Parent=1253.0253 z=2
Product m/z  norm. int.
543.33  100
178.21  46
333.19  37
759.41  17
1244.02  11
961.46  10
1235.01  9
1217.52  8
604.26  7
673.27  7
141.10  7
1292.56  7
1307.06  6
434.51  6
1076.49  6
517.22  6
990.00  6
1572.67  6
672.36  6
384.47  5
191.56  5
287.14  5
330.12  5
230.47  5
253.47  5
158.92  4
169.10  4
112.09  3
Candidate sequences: {"APSSSSSSSSSSSSSEDSDSEPLWK": 0.90}
Chemical formula: C99H153N27O49 | Precursor error: +2.0 ppm | Order not shown by the fragments: S15-E16, S18-D19, P22-L23, W24-K25
What each peak is: 333.19 (y2), 543.33 (y4), 672.36 (y5), 759.41 (y6), 961.46 (y8), 1076.49 (y9), 1292.56 (y11), 1217.52 (y24²⁺), 169.10 (b2), 517.22 (b6), 604.26 (b7), 673.27 (b8-H2O), 141.10 (a2), 1244.02 (prec-H2O²⁺)

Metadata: The sample: run type: standard; material: synthetic tryptic peptide pool. How were the spectra acquired? On Orbitrap Fusion ETD, using HCD. No biological sample was used; the peptides were synthesised.